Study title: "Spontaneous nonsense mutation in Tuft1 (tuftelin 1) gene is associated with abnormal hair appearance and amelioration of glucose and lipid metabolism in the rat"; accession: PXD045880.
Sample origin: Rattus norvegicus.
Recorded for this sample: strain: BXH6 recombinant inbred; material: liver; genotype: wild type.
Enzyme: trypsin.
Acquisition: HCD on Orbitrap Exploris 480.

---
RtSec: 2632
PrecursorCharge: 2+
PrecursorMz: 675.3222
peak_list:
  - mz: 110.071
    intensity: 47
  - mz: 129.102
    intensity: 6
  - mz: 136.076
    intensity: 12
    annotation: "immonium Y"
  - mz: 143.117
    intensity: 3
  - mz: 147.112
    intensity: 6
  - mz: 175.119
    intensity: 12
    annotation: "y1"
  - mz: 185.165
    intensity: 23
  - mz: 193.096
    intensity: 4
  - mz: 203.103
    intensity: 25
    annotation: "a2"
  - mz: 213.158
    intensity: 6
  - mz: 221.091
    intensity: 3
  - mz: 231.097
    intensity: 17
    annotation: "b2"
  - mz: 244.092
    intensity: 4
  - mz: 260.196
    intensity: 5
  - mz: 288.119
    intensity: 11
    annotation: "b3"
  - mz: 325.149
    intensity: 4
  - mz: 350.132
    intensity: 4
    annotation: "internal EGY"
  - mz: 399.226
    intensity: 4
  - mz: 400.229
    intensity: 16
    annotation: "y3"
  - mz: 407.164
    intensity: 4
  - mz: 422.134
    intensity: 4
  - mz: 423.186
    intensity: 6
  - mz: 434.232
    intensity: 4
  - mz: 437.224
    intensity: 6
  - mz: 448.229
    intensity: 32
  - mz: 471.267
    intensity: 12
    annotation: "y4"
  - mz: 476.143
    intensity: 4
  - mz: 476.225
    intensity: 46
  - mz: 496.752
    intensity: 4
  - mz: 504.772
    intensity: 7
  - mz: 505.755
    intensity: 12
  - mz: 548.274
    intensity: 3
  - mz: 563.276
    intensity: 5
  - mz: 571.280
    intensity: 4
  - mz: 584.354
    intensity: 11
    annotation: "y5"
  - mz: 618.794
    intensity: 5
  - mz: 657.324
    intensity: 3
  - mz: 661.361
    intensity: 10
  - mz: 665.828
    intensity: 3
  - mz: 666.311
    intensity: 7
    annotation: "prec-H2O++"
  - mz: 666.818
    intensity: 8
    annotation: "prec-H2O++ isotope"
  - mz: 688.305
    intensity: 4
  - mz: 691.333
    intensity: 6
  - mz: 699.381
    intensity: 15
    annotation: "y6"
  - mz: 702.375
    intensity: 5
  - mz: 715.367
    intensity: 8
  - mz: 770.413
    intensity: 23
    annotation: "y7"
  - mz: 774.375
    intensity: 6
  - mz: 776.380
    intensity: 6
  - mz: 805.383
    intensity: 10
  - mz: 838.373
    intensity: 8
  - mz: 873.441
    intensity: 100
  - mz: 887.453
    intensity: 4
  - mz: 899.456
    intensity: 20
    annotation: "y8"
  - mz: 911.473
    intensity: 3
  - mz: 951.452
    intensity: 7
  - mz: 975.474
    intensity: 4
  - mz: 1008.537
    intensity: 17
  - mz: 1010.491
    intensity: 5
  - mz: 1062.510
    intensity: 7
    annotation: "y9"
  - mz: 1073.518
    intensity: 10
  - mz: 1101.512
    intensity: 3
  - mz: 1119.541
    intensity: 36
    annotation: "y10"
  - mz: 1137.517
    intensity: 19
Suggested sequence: TEGYEADLAPQR - very strong, 99%
Chemical formula: C57H88N16O22
Monoisotopic mass: 1348.6259 Da
Precursor mass error: +2.9 ppm
Matched intensity: 32%
Bond coverage: 9 of 11
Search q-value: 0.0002
Species: Rattus norvegicus
Measured neutral mass: 1348.630 Da